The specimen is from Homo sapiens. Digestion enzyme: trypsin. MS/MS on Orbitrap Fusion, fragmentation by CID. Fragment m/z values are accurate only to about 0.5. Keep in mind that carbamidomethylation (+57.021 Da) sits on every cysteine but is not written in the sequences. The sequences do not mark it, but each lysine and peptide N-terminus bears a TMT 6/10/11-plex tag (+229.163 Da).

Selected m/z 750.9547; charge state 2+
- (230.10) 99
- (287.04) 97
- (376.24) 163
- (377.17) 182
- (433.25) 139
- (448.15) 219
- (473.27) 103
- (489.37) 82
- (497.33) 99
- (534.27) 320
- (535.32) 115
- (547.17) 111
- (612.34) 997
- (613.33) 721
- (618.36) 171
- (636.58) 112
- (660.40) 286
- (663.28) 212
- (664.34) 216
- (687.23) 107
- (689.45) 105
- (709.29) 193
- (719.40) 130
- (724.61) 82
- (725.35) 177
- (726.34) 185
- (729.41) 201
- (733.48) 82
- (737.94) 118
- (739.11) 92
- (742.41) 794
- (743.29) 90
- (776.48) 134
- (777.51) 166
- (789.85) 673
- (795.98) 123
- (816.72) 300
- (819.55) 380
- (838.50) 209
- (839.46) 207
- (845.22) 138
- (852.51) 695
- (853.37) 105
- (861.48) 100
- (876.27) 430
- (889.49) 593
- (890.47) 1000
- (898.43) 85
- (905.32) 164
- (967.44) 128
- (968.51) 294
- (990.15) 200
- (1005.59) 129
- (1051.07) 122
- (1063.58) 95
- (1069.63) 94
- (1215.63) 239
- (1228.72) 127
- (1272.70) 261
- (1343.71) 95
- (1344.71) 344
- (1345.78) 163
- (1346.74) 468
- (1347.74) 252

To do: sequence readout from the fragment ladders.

The precursor appears at m/z 750.9547 with charge 2+; its neutral mass is 1499.895 Da.

y series, read from the C-terminus, beginning at water plus a proton (19.018):
y1 376.24: +357.22 = K(+229.16)
y2 433.25: +57.01 = G
y3 534.27: +101.02 = T
y4 663.28: +129.01 = E
y5 776.48: +113.20 = L/I
y6 889.49: +113.01 = L/I
What is left from the last y ion to MH+: 611.41 = an unassigned stretch

b ions: N-terminus first, starting mass one proton (1.007):
b1 287.04: +286.03 = G with the terminal +229.16
b3 497.33: +210.29 = a gap that could be L/I + P
b4 612.34: +115.01 = D
b5 725.35: +113.01 = L/I
b6 838.50: +113.15 = L/I
b7 967.44: +128.94 = E
Step from the final b ion to the whole peptide (MH+ - H2O): 515.45 = an unassigned stretch

These singly charged ions give only part of the sequence: G<210.29>DLLETGK. Each L may be isoleucine.

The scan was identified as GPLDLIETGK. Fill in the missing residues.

- PL: calculated 210.137, observed 210.29
Its calculated mass is 1499.896 Da, and the precursor gives 1499.895.

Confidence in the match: secure
Peak assignments: 287.04 = b1; 376.24 = y1; 433.25 = y2; 497.33 = b3; 534.27 = y3; 535.32 = y3 M+1; 612.34 = b4; 663.28 = y4; 725.35 = b5; 776.48 = y5; 838.50 = b6; 889.49 = y6; 967.44 = b7